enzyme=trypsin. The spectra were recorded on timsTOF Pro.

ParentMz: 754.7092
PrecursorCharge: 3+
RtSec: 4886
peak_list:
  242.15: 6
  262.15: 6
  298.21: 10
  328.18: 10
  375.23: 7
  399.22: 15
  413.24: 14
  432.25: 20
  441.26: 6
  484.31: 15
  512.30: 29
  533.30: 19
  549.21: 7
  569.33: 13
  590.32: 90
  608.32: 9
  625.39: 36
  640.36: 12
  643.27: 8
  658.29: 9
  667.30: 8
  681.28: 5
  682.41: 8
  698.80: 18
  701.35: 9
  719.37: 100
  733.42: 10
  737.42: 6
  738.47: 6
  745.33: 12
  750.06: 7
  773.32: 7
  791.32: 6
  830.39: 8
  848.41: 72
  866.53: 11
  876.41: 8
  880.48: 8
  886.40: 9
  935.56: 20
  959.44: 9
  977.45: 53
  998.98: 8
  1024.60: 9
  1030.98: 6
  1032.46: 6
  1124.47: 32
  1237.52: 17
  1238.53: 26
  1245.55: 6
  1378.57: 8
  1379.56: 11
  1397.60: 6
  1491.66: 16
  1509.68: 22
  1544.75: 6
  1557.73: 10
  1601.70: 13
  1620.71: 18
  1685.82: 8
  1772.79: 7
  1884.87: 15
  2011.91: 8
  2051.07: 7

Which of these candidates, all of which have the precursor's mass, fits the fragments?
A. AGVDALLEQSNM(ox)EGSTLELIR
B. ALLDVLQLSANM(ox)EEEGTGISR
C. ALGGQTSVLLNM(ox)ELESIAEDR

B, which is ALLDVLQLSANM(ox)EEEGTGISR. Matching the b and y ions to the spectrum gives 2 for A, 18 for B and 1 for C.

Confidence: 99%
Annotation: 242.15 int. LQ, 262.15 y2, 298.21 b3, 375.23 y3, 413.24 b4, 432.25 y4, 484.31 a5, 512.30 b5, 533.30 y5, 590.32 y6, 625.39 b6, 698.80 y13++, 701.35 y7-H2O, 719.37 y7, 830.39 y8-H2O, 848.41 y8, 866.53 b8, 935.56 b9-H2O, 959.44 y9-H2O, 977.45 y9, 1024.60 b10, 1030.98 y19-NH3++, 1124.47 y10, 1238.53 y11, 1378.57 y13-H2O, 1379.56 y13-NH3, 1491.66 y14-H2O, 1509.68 y14, 1620.71 y15-NH3